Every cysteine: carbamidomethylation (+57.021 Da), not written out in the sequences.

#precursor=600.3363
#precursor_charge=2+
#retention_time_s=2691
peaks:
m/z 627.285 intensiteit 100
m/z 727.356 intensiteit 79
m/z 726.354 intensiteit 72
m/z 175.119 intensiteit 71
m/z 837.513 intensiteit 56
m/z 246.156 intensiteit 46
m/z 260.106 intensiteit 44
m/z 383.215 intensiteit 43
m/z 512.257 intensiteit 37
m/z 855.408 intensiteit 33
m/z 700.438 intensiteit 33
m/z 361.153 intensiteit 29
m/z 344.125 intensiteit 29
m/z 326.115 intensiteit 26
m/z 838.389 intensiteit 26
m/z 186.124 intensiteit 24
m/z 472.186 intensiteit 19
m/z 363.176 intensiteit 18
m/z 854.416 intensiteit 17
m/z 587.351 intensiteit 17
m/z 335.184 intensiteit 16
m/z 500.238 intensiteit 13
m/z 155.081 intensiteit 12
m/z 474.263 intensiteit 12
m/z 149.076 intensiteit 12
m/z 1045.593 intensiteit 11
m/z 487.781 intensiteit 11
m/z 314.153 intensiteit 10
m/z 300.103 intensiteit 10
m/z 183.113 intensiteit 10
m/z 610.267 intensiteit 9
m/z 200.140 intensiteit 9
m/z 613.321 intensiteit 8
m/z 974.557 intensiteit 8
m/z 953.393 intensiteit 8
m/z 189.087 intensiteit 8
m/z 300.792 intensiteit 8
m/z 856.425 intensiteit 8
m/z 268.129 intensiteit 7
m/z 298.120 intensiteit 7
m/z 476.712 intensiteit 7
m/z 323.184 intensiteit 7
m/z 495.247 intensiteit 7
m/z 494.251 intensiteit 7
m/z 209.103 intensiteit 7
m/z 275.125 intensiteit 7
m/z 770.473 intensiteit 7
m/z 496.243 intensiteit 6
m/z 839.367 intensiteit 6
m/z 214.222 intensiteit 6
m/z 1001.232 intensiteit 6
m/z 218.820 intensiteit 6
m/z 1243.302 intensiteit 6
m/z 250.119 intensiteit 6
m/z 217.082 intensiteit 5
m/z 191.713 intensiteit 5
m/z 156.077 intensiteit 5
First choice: GPAHHLLLGER
How sure: firm
Competing matches: none in contention
Theoretical neutral mass: 1198.6571 Da; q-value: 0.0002; Source protein: Nicotinate-nucleotide pyrophosphorylase [carboxylating] (Qprt, Q5I0M2); Location: 92-102; Stretches of unproven order: G1-P2, L8-E10
Peak annotations:
mz,ion
175.119,y1 +R
474.263,y4 +LGE
587.351,y5 +L
700.438,y6 +L
974.557,y8 +HH
487.781,y8++
1045.593,y9 +A
155.081,b2 +GP
363.176,b4 +AH
500.238,b5 +H
613.321,b6 +L
335.184,a4

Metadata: Source species: Rattus norvegicus. Sample details: strain: Sprague-Dawley; material: liver; treatment: none (standard diet alone); dose: 0 mg/kg body weight; medium: standard diet; time: 12 weeks. Digestion of the proteins employed trypsin. Note that the data were acquired on Q Exactive with HCD fragmentation.